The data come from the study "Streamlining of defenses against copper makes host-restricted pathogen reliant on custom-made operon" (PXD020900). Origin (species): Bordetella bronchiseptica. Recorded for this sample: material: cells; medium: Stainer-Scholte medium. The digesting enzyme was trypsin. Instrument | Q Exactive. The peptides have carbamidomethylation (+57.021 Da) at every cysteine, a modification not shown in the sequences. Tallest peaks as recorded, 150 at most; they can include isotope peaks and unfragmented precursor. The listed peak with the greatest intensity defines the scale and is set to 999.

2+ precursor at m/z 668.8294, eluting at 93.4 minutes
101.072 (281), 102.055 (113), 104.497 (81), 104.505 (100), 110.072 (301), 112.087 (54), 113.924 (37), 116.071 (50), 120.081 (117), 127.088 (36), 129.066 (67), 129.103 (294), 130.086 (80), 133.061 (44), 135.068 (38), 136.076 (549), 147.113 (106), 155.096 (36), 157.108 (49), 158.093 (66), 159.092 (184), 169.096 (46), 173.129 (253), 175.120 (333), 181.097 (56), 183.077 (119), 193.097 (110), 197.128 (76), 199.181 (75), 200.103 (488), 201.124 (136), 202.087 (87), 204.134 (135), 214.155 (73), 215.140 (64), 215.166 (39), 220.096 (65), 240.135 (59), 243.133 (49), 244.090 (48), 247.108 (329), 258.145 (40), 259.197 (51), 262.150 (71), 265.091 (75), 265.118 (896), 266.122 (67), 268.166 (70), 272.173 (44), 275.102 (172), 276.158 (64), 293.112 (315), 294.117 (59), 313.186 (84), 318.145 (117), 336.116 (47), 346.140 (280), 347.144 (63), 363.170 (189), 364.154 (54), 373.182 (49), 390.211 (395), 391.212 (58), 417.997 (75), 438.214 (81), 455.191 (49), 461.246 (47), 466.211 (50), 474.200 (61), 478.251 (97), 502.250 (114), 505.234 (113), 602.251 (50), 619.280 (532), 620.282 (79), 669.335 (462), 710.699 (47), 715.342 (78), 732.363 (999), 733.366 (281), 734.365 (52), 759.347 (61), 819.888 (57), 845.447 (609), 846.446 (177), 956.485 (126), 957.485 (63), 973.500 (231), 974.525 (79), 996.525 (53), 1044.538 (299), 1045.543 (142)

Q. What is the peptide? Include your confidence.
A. EYAQIINDQSR (prob. 0.99)

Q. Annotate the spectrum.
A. 732.363 -> y(6), 265.118 -> a(2), 845.447 -> y(7), 136.076 -> imm Y, 619.280 -> y(5), 200.103 -> int AQ, 390.211 -> y(3), 175.120 -> y(1), 293.112 -> b(2), 1044.538 -> y(9), 733.366 -> y(6) iso1, 101.072 -> imm Q, 346.140 -> b(3)-H2O, 973.500 -> y(8), 846.446 -> y(7) iso1, 275.102 -> b(2)-H2O, 1045.543 -> y(9) iso1, 956.485 -> y(8)-NH3, 102.055 -> a(1), 505.234 -> y(4), 478.251 -> y(8)-H2O²⁺, 313.186 -> int AQI, 620.282 -> y(5) iso1, 715.342 -> y(6)-NH3, 262.150 -> y(2), 266.122 -> a(2) iso1, 158.093 -> y(1)-NH3, 347.144 -> b(3)-H2O iso1, 957.485 -> y(8)-NH3 iso1, 474.200 -> b(4)-H2O, 294.117 -> b(2) iso1, 391.212 -> y(3) iso1, 112.087 -> imm R-NH3, 364.154 -> b(3), 734.365 -> y(6) iso2, 602.251 -> y(5)-NH3, 373.182 -> y(3)-NH3, 157.108 -> y(1)-H2O, 244.090 -> int DQ

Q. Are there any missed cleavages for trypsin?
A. No missed sites.

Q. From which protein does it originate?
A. Class II glutamine amidotransferase (L490_4662, A0ABR4RL81), residues 857 to 867.